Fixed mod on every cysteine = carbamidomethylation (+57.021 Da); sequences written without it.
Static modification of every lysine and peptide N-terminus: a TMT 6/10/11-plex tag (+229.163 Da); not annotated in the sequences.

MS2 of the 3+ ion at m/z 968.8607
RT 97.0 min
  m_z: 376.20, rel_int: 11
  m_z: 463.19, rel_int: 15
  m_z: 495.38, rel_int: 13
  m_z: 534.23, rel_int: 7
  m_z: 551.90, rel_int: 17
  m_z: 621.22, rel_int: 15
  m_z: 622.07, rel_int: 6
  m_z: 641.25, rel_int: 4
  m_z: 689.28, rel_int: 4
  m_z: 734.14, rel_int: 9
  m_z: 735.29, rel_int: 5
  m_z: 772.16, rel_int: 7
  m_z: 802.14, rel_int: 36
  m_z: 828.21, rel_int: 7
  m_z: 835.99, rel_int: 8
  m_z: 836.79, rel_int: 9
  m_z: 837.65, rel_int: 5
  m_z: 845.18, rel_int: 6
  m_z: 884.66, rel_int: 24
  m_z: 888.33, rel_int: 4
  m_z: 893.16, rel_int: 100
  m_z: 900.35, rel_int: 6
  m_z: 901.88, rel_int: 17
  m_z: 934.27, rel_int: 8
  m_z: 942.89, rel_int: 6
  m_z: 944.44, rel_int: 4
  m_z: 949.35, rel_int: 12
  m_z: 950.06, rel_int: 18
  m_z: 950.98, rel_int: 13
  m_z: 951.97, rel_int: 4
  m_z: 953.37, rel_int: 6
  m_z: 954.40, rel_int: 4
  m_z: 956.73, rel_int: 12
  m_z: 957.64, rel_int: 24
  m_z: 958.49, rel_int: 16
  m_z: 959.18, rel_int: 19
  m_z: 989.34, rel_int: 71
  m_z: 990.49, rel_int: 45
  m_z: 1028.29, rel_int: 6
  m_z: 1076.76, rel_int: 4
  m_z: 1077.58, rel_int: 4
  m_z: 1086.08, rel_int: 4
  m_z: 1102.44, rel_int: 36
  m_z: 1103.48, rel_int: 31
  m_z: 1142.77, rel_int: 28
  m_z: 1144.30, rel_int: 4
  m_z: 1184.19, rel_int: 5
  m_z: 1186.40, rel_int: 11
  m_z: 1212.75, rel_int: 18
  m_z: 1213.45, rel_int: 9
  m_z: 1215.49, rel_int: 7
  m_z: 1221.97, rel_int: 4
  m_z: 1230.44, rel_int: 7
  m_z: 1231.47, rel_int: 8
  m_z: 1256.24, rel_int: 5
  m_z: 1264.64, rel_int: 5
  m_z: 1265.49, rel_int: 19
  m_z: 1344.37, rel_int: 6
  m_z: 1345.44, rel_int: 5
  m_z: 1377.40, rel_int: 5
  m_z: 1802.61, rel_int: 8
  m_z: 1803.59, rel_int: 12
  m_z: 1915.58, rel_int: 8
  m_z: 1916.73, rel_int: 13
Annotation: y_1 +K = 376.20, y_2 +S = 463.19, y_3 +A = 534.23, y_4 +S = 621.22, y_5 +L = 734.14, y_8 +PSA = 989.34, y_8++ = 495.38, y_9 +L = 1102.44, y_9++ = 551.90, y_10 +I = 1215.49, b_4 = 641.25, b_6 +MQ = 900.35, b_7 +Q = 1028.29, b_9 +MA = 1230.44, b_10 +N = 1344.37, b_13++ +SNG = 802.14, b_14++ +S = 845.18, b_15 +I = 1802.61, b_15++ = 901.88, b_19++ = 1086.08, b_20++ +L = 1142.77, b_21++ +S = 1186.40, b_23++ +AS = 1265.49, b_9-NH3 = 1213.45, b_15-H2O++ = 893.16, b_16-H2O++ = 949.35, b_22-H2O++ = 1212.75, b_23-H2O++ = 1256.24, b_14-H2O++ or b_14-NH3++ = 836.79, y_4 iso1 = 622.07, y_5 iso1 = 735.29, y_8 iso1 = 990.49, y_9 iso1 = 1103.48, b_10 iso1 = 1345.44
Possible sequences:
* AVQLMQQMANSNGSILPSALSASK - confident
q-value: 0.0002
From protein: BAR/IMD domain-containing adapter protein 2 (Baiap2, Q8BKX1)

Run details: The material is from Mus musculus. The peptides result from digestion with trypsin. The fragmentation method was CID. Low-resolution MS/MS; allow 0.5 m/z on fragment masses.